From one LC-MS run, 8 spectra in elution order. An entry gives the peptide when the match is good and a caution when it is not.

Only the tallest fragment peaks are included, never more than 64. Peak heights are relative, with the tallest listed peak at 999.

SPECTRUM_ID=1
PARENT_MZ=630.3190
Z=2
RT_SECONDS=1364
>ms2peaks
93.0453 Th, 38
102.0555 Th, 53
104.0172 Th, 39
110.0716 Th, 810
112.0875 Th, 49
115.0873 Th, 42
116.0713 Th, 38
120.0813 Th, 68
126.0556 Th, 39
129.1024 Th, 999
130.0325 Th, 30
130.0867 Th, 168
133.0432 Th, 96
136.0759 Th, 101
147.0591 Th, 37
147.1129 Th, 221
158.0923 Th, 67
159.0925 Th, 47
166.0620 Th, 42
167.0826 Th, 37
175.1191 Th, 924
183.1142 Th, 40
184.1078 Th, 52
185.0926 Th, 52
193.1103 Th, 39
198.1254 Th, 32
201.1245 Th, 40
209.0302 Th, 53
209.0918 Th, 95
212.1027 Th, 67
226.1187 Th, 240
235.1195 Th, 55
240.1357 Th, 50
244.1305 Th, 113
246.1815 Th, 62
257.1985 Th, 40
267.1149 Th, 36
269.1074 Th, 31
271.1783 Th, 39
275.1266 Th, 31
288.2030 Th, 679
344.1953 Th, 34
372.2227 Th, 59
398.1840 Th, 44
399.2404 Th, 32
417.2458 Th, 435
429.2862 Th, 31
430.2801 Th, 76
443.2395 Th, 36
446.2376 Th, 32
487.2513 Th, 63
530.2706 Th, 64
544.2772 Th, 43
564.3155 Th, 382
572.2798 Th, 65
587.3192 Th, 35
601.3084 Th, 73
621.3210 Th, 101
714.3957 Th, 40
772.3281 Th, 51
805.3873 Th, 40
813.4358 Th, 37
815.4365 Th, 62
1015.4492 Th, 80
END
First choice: TSPSATLASPGGGR via the M+1 peak
Confidence: 90%
Not ruled out: none in contention
Peak identities: 175.1191: y1+, 443.2395: y5+, 530.2706: y6+, 601.3084: y7+, 714.3957: y8+, 815.4365: y9+, 487.2513: y11++, 158.0923: y1-NH3+, 621.3210: precursor-NH3++, 112.0875: imm(R-NH3)

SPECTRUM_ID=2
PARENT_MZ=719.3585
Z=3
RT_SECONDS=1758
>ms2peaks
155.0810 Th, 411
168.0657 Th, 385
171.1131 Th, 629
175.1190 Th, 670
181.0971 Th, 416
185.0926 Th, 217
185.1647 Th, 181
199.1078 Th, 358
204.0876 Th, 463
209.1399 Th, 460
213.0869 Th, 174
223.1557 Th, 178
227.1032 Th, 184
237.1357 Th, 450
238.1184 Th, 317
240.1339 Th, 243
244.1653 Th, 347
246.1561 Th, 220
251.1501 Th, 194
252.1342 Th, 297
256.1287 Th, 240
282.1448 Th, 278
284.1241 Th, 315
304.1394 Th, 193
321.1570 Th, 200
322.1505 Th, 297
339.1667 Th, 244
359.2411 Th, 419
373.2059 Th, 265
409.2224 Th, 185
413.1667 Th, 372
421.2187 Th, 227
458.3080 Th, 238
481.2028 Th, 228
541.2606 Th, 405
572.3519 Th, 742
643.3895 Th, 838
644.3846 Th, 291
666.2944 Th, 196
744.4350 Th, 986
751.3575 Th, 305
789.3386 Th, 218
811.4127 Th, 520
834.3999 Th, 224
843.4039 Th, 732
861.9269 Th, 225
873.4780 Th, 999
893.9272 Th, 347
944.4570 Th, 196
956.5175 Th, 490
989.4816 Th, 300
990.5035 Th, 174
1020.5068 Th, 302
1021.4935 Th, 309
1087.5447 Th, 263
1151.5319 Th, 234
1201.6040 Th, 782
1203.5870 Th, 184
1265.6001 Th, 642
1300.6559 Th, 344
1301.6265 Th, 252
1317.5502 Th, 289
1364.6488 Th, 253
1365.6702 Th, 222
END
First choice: IGPTTPSHVNMM[Oxidation]ETANVLAR via the M+1 peak
Confidence: 90%
Not ruled out: IGPTTPSHVNM[Oxidation]METANVLAR via the M+1 peak (confidence 10%)
Peak identities for the leading candidate: 175.1190: y1+, 246.1561: y2+, 359.2411: y3+, 458.3080: y4+, 572.3519: y5+, 643.3895: y6+, 744.4350: y7+, 873.4780: y8+, 1020.5068: y9+, 1265.6001: y11+, 1364.6488: y12+, 751.3575: y13++, 843.4039: y15++, 893.9272: y16++, 944.4570: y17++, 1021.4935: y19++, 171.1131: b2+, 956.5175: y9-CH4SO+, 1201.6040: y11-CH4SO+, 811.4127: y15-CH4SO++, 834.3999: y15-H2O++, 861.9269: y16-CH4SO++, 155.0810: internal GP, 181.0971: internal PT-H2O, 185.0926: internal PS, 199.1078: internal PT, 209.1399: internal HV-CO, 237.1357: internal HV, 238.1184: internal GPT-H2O, 256.1287: internal GPT, 304.1394: internal PSH-H2O, 322.1505: internal PSH, 421.2187: internal PSHV

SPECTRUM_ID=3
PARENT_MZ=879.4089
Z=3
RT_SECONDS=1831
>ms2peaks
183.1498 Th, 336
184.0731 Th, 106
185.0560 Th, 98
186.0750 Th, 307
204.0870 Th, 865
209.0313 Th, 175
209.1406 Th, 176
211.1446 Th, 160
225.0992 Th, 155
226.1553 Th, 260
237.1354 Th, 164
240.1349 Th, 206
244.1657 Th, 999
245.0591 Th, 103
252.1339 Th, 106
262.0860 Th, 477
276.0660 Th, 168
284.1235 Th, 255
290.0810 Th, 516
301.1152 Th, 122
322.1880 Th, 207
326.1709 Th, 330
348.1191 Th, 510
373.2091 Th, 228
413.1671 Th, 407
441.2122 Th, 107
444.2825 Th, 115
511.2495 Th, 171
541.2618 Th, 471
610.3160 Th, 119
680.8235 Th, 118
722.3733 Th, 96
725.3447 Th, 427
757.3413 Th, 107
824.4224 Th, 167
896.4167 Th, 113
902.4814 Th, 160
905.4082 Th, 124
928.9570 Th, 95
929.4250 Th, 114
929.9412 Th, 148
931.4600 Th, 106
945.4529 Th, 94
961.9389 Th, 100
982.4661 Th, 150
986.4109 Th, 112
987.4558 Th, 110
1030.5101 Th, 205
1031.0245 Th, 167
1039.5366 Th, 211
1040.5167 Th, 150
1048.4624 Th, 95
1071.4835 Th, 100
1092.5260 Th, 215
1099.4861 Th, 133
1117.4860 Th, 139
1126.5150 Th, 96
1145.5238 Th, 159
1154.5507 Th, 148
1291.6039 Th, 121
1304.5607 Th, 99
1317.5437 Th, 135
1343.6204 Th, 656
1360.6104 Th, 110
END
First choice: TADQEQSKTVDSEEVPTQNSSEPK via the M+2 peak
Confidence: 45%
Not ruled out: none in contention
Peak identities: 244.1657: y2+, 373.2091: y3+, 987.4558: y9+, 226.1553: y2-H2O+, 928.9570: y17-H2O++, 929.4250: y17-NH3++, 1071.4835: b10-NH3+

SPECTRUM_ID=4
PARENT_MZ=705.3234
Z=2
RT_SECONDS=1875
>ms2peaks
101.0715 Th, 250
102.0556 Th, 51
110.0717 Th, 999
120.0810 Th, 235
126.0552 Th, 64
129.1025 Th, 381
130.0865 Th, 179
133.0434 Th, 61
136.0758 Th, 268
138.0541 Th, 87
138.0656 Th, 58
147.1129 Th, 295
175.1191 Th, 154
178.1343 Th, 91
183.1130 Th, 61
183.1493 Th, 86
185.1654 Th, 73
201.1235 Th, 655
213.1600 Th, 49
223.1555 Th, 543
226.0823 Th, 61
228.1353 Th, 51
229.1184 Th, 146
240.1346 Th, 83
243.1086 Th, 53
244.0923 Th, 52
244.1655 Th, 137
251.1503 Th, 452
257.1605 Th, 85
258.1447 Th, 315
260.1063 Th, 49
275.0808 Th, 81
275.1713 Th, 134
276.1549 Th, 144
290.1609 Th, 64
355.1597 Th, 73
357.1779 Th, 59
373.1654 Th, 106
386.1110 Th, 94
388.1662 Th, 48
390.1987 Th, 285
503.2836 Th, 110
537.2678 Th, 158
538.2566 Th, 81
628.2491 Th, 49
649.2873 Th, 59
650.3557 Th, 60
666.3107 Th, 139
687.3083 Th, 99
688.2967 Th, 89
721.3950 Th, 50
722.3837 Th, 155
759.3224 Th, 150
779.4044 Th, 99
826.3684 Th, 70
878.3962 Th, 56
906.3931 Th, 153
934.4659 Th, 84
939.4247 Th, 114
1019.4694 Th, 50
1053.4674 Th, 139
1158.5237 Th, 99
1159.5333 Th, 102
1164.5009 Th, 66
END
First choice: DLQNC[Carbamidomethyl]LQ[Deamidated]FDQK
Confidence: 98%
Not ruled out: none in contention
Peak identities: 147.1129: y1+, 275.1713: y2+, 390.1987: y3+, 537.2678: y4+, 666.3107: y5+, 939.4247: y7+, 1053.4674: y8+, 229.1184: b2+, 357.1779: b3+, 129.1025: y1-H2O+, 130.0865: y1-NH3+, 257.1605: y2-H2O+, 258.1447: y2-NH3+, 649.2873: y5-NH3+, 1164.5009: y9-NH3+, 201.1235: a2+, 388.1662: internal NC[Carbamidomethyl]L, 101.0715: imm(Q), 120.0810: imm(F), 133.0434: imm(C(cam))

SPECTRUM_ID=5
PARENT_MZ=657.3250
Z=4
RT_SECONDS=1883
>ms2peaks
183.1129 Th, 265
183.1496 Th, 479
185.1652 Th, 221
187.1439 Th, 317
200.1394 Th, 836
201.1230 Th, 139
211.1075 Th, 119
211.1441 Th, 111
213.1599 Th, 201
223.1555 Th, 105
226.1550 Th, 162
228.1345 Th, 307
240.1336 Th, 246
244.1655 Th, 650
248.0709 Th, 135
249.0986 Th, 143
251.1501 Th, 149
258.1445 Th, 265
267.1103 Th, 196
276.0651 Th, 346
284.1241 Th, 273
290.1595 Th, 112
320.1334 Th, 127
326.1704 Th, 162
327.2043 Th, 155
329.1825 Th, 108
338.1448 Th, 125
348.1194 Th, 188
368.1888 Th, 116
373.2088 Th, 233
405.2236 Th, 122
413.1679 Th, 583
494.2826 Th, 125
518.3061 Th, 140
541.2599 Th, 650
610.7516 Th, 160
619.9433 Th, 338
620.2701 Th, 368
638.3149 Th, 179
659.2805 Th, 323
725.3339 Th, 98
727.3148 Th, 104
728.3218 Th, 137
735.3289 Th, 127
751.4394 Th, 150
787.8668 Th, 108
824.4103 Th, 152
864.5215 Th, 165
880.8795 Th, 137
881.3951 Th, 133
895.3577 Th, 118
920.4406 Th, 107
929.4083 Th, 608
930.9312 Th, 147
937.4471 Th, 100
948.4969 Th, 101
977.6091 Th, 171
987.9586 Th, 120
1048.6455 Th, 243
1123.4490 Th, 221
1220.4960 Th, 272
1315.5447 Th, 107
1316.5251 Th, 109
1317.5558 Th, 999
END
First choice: NLTGVLGIPGEEKPPPMC[Carbamidomethyl]GHC[Carbamidomethyl]SFK via the M+1 peak
Confidence: 90%
Not ruled out: none in contention
Peak identities: 735.3289: y6+, 895.3577: y7+, 1123.4490: y9+, 1220.4960: y10+, 610.7516: y10++, 1317.5558: y11+, 659.2805: y11++, 880.8795: y15++, 929.4083: y16++, 619.9433: y16+++, 228.1345: b2+, 329.1825: b3+, 211.1075: b2-NH3+, 368.1888: b4-H2O+, 751.4394: b8-NH3+, 200.1394: a2+, 240.1336: internal TGV-H2O, 258.1445: internal TGV, 284.1241: internal PGE, 327.2043: internal GVLG, 413.1679: internal PGEE, 541.2599: internal PGEEK, 638.3149: internal PGEEKP

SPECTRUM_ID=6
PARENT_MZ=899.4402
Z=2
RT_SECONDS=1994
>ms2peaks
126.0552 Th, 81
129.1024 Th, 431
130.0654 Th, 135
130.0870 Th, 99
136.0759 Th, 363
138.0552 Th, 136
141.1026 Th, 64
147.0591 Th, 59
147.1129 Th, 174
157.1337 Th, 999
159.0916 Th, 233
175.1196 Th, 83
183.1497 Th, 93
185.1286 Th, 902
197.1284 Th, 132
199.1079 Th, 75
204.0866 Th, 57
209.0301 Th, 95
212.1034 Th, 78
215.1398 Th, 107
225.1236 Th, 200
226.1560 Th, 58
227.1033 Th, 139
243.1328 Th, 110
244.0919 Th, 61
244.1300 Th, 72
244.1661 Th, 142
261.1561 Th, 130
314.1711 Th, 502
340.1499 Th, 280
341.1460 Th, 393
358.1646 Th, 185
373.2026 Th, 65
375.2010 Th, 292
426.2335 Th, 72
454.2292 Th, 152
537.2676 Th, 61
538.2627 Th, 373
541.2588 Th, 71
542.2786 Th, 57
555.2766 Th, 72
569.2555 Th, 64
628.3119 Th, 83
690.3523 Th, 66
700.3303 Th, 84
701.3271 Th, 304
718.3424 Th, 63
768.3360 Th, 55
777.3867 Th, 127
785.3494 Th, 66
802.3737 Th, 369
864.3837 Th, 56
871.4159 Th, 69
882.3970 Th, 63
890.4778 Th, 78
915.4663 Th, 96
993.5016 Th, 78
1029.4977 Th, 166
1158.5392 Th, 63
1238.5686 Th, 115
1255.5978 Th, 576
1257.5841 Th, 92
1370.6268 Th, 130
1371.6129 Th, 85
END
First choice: AIELDPENITYYNNK via the M+1 peak
Confidence: 99%
Not ruled out: none in contention
Peak identities: 147.1129: y1+, 261.1561: y2+, 375.2010: y3+, 538.2627: y4+, 701.3271: y5+, 802.3737: y6+, 915.4663: y7+, 1029.4977: y8+, 1158.5392: y9+, 1255.5978: y10+, 1370.6268: y11+, 185.1286: b2+, 314.1711: b3+, 542.2786: b5+, 129.1024: y1-H2O+, 130.0870: y1-NH3+, 244.1300: y2-NH3+, 785.3494: y6-NH3+, 1238.5686: y10-NH3+, 157.1337: a2+, 197.1284: internal IT-H2O, 199.1079: internal PE-CO, 215.1398: internal IT, 225.1236: internal IE-H2O, 227.1033: internal PE, 243.1328: internal IE, 244.0919: internal EN, 341.1460: internal PEN, 454.2292: internal PENI, 555.2766: internal PENIT, 718.3424: internal PENITY, 136.0759: imm(Y)

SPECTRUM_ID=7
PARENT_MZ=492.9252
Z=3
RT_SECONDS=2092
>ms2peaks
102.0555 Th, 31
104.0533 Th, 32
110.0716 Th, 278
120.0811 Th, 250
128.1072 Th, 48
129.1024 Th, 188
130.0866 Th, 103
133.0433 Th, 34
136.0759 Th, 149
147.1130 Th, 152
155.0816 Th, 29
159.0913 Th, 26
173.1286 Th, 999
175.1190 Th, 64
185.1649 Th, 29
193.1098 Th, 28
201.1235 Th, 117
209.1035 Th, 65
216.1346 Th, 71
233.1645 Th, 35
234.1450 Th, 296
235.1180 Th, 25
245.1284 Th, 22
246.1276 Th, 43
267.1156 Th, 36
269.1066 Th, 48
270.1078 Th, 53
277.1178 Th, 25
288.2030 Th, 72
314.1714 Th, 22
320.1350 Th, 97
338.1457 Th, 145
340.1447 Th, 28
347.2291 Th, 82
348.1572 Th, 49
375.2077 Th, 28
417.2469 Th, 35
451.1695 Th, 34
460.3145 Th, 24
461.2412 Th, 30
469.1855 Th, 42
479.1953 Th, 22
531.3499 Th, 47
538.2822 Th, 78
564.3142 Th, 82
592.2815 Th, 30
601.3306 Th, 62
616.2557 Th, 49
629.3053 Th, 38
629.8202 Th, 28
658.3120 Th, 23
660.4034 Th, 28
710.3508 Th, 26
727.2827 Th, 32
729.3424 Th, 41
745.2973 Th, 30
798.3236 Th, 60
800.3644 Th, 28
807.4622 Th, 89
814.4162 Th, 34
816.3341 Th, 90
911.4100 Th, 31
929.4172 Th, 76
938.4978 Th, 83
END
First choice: SLEAHMFEALISK via the M+1 peak
Confidence: 99%
Not ruled out: none in contention
Peak identities: 147.1130: y1+, 234.1450: y2+, 347.2291: y3+, 460.3145: y4+, 531.3499: y5+, 807.4622: y7+, 938.4978: y8+, 538.2822: y9++, 201.1235: b2+, 129.1024: y1-H2O+, 130.0866: y1-NH3+, 216.1346: y2-H2O+, 461.2412: y8-NH3++, 173.1286: a2+, 209.1035: internal AH, 269.1066: internal HM, 277.1178: internal FE, 314.1714: internal LEA, 320.1350: internal EAH-H2O, 338.1457: internal EAH, 340.1447: internal AHM, 348.1572: internal FEA, 469.1855: internal EAHM, 479.1953: internal MFEA, 102.0555: imm(E), 104.0533: imm(M), 110.0716: imm(H), 120.0811: imm(F)

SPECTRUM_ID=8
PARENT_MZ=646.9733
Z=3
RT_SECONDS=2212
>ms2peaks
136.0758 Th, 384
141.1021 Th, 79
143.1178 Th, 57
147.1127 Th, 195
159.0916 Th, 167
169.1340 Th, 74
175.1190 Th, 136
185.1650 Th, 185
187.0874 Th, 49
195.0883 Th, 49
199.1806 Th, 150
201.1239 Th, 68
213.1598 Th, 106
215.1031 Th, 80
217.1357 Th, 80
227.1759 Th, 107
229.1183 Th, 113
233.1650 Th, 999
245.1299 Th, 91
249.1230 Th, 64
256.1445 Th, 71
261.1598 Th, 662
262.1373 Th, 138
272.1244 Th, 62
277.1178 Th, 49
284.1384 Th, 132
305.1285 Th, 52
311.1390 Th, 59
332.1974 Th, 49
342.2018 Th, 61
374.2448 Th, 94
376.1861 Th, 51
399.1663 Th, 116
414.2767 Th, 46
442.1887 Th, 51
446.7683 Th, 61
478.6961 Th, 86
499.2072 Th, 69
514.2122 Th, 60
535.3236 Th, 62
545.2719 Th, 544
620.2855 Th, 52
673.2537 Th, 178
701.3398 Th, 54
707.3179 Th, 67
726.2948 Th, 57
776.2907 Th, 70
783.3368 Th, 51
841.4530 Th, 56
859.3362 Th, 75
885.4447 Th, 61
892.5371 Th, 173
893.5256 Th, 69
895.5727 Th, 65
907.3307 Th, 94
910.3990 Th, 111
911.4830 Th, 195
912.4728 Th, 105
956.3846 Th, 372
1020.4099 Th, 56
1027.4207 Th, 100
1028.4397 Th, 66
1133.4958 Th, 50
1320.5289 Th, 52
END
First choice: IFILMTDGHSYDPWDK via the M+1 peak
Confidence: 99%
Not ruled out: none in contention
Peak identities: 147.1127: y1+, 262.1373: y2+, 545.2719: y4+, 910.3990: y7+, 1320.5289: y11+, 726.2948: y12++, 261.1598: b2+, 374.2448: b3+, 233.1650: a2+, 195.0883: internal GH, 199.1806: internal IL-CO, 217.1357: internal LM-CO, 227.1759: internal IL, 245.1299: internal LM, 256.1445: internal PW-CO, 284.1384: internal PW, 399.1663: internal DPW, 136.0758: imm(Y), 159.0916: imm(W)

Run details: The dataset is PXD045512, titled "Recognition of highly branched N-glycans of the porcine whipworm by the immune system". Sample species: Trichuris suis. The study characterises N-glycans of the porcine whipworm Trichuris suis and tests their recognition by lectins, C-reactive protein and infected pig sera using a natural glycan microarray. The deposited LC-MS/MS run is a proteomic identification of a selected SDS-PAGE gel band from worm material. SDS-PAGE band excised, reduced, alkylated, in-gel trypsin digestion; nano-LC on Acclaim PepMap C18 (25 cm) with acetonitrile/formic acid gradient; Q Exactive HF Orbitrap, positive mode, top-10 HCD data-dependent acquisition. Digested with trypsin.